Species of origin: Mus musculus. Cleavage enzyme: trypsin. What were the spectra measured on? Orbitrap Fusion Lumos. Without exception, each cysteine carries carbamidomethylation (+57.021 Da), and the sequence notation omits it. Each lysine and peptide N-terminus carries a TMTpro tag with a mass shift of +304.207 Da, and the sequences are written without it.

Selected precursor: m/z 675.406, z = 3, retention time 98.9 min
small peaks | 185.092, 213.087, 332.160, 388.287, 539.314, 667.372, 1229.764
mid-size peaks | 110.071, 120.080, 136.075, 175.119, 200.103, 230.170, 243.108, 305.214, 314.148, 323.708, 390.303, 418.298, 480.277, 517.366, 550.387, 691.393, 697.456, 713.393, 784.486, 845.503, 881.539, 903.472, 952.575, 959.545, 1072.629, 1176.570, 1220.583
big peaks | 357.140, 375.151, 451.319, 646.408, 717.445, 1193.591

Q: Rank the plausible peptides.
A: LVEAQNIAPSFVK, probability 0.99

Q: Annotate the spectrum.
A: y1 +K (451.319); y2 +V (550.387); y3 +F (697.456); y4 +S (784.486); y5 +P (881.539); y6 +A (952.575); b1 +L (418.298); b2 +V (517.366); b3 +E (646.408); b4 +A (717.445); b5 +Q (845.503); b6 +N (959.545); b7 +I (1072.629); a1 (390.303); int(PS) (185.092); int(AQ) (200.103); int(QN) (243.108); int(PSF-H2O) (314.148); int(PSF) (332.160); immonium F (120.080); intact tag (305.214)